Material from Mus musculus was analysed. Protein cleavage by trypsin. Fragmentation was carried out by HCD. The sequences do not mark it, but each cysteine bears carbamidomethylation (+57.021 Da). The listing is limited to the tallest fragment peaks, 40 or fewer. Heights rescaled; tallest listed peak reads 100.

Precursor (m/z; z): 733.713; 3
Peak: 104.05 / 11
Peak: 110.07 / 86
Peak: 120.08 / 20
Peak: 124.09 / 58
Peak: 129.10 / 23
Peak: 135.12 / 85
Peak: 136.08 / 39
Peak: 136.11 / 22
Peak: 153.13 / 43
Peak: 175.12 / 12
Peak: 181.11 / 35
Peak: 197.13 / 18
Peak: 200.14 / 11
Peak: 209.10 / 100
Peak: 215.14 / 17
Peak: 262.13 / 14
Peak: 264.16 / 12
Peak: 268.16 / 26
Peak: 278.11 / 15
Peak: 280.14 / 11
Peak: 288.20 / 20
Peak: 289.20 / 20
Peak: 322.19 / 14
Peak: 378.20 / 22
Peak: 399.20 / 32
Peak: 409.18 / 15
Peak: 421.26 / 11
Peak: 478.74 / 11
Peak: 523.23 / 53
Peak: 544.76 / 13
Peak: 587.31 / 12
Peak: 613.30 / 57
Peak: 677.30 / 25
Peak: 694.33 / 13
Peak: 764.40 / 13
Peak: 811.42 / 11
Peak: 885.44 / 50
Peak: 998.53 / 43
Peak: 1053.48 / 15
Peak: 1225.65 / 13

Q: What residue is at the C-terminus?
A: That is lysine (K).

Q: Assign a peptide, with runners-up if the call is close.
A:
1) HAAENPGK[Label:13C(6)]YNILGTNTIMDK[Label:13C(6)] [high, 99%]

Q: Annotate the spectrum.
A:
| m/z | ion |
|---|---|
| 209.10 | b2+ |
| 110.07 | Imm-H |
| 135.12 | y1-H2O+ |
| 523.23 | b5+ |
| 885.44 | y8+ |
| 998.53 | y9+ |
| 153.13 | y1+ |
| 136.08 | Imm-Y |
| 181.11 | a2+ |
| 399.20 | y3+ |
| 268.16 | y2+ |
| 677.30 | b7+ |
| 136.11 | y1-NH3+ |
| 289.20 | int. PGK[Label:13C(6)] |
| 197.13 | int. TI-H2O |
| 215.14 | int. TI |
| 409.18 | b4+ |
| 278.11 | int. YN |
| 262.13 | b3-H2O+ |
| 544.76 | b10++ |
| 1225.65 | y11+ |
| 104.05 | Imm-M |
| 811.42 | b8+ |
| 280.14 | b3+ |
| 478.74 | b9-H2O++ |

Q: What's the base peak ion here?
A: What appears at m/z 209.10 is b2+, namely the first 2 residues (HA), charge 1+.

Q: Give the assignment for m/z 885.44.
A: m/z 885.44 is assigned as y8+, that is, the last 8 residues (GTNTIMDK), charge 1+.

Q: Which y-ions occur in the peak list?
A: y1, y2, y3, y8, y9 and y11.

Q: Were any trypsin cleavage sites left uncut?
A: Zero missed sites.